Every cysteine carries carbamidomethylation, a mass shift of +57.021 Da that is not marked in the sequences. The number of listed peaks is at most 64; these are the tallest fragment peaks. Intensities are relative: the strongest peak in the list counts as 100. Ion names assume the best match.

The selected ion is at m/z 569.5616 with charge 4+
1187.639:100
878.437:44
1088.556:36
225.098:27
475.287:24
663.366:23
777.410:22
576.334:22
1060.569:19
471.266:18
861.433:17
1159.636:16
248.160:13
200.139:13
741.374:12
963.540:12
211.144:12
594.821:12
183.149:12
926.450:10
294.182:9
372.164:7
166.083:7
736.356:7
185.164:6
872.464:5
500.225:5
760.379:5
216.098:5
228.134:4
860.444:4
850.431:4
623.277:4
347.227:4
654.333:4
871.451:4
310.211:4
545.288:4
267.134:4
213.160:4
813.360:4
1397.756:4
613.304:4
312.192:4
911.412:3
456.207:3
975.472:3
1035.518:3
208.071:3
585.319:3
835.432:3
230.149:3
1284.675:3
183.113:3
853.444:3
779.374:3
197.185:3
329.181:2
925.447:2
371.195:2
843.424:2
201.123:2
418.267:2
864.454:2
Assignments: PL-CO internal = 183.149, LV-CO internal = 185.164, y4-NH3++ = 201.123, PL internal = 211.144, LV internal = 213.160, TN internal = 216.098, b2 = 225.098, GAV internal = 228.134, y2-H2O = 230.149, y2 = 248.160, PIT-H2O internal = 294.182, PLV internal = 310.211, PIT internal = 312.192, ITN internal = 329.181, y3 = 347.227, b6++ = 371.195, b3 = 372.164, y4 = 418.267, y5 = 475.287, b4 = 500.225, y6 = 576.334, b10-H2O++ = 585.319, b5 = 613.304, y7 = 663.366, b6 = 741.374, y8-NH3 = 760.379, y8 = 777.410, a7 = 850.431, y9-H2O = 860.444, y9-NH3 = 861.433, b7 = 878.437, b8 = 975.472, a9 = 1060.569, b9 = 1088.556, a10 = 1159.636, b10 = 1187.639, b11 = 1284.675, b12 = 1397.756
Matches:
* SHFQIQHPLVPITNSTGAVTK [confident, 99%]
Modifications: none; Elemental formula: C102H163N29O30; Theoretical neutral mass: 2274.2121 Da; Bonds covered: 18 of 20; Neutral mass: 2274.217 Da; Order not shown by the fragments: S1-H2, T20-K21

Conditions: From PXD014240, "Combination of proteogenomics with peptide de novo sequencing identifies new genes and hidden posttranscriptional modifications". organism=Sordaria macrospora. Proteins were cut into peptides with trypsin.